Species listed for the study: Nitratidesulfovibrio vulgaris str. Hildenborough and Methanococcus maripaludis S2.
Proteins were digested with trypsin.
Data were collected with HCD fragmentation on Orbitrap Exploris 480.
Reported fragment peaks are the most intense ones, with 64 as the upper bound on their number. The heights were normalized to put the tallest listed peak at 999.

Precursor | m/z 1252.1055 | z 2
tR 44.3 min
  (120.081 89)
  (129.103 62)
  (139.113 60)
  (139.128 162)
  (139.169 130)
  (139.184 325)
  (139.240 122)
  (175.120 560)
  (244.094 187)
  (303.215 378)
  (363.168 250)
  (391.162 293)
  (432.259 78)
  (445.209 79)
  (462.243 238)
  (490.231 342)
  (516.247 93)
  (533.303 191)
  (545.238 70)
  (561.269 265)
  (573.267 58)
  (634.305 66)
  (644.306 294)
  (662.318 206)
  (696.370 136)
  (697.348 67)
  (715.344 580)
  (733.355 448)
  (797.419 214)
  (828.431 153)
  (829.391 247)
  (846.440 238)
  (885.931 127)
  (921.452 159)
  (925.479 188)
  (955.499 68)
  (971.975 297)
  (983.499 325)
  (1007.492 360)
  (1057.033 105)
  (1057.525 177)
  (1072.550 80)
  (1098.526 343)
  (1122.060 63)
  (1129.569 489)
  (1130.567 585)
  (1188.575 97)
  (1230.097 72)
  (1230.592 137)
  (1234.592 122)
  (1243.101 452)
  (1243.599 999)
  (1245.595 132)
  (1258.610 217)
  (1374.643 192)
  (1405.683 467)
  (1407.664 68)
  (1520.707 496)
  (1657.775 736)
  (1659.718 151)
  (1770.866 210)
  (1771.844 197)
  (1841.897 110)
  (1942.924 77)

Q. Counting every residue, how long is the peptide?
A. 22 residues long.

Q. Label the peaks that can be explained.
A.
120.081  F immonium
175.120  y1
244.094  b3
303.215  y2
363.168  a4
391.162  b4
432.259  y3
490.231  b5
533.303  y4
561.269  b6
644.306  b7-H2O
662.318  b7
696.370  y5
715.344  b8-H2O
733.355  b8
797.419  y6
828.431  b9-H2O
829.391  y13²⁺
846.440  b9
885.931  y14²⁺
921.452  y15²⁺
925.479  y7
955.499  a10
971.975  y16²⁺
983.499  b10
1007.492  y17²⁺
1057.033  y18²⁺
1072.550  y8
1098.526  b11
1129.569  y9
1130.567  y19²⁺
1243.101  p-H2O²⁺
1243.599  p-NH3²⁺
1245.595  b12
1258.610  y10
1374.643  b13
1405.683  y11
1520.707  y12
1657.775  y13
1770.866  y14
1841.897  y15
1942.924  y16

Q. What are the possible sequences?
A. AGDFVATAIHDFEGFQTYTEKR
Match probability: 0.99

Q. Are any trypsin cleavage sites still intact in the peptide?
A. 1 found, after K21.

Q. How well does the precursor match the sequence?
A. The computed m/z is 1252.0981; the error is therefore +5.9 ppm.

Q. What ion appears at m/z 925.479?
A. At m/z 925.479 the ion is y7, which denotes the last 7 residues (QTYTEKR), charge 1+.